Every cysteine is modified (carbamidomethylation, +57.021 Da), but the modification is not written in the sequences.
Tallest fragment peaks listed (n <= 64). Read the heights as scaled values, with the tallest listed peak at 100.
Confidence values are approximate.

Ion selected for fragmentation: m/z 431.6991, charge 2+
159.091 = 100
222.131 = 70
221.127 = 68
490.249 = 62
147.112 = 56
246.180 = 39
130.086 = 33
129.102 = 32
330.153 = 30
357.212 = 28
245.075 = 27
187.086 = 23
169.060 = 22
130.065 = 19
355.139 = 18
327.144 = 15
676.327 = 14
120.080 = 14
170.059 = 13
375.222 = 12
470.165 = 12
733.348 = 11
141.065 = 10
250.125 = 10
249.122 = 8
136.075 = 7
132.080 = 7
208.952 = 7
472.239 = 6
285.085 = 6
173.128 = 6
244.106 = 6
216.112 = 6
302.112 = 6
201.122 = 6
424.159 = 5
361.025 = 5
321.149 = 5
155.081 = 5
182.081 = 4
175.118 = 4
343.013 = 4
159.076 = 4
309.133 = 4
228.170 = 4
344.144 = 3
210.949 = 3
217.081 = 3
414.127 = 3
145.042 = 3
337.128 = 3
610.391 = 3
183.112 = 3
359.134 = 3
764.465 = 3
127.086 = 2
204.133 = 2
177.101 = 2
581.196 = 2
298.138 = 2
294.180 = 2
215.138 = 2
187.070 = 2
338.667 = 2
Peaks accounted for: 147.112 [y1] | 246.180 [y2] | 375.222 [y3] | 490.249 [y4] | 676.327 [y5] | 338.667 [y5^2] | 733.348 [y6] | 187.070 [b2] | 129.102 [y1-H2O] | 130.086 [y1-NH3] | 228.170 [y2-H2O] | 357.212 [y3-H2O] | 472.239 [y4-H2O] | 330.153 [y5-NH3^2] | 169.060 [b2-H2O] | 355.139 [b3-H2O] | 470.165 [b4-H2O] | 159.076 [a2] | 216.112 [internal GW-CO] | 217.081 [internal DE-CO] | 244.106 [internal GW] | 245.075 [internal DE] | 302.112 [internal WD] | 344.144 [internal DEV] | 359.134 [internal GWD] | 159.091 [imm W]
Likeliest peptide: EGWDEVK (almost certain, 99%)
Modifications: none; Formula: C38H55N9O14; Monoisotopic mass: 861.3868 Da; Mass error: -3.7 ppm; Intensity explained: 60%; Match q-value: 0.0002; Species: Mus musculus

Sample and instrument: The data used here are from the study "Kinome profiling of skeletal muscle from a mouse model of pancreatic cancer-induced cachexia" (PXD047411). Origin (species): Mus musculus. Recorded for this sample: strain: C57BL/6J; material: quadriceps muscle; extract: multiplexed kinase inhibitor bead enrichment. The enzyme used for digestion was trypsin. Instrument used: Q Exactive HF. Fragmentation used: HCD.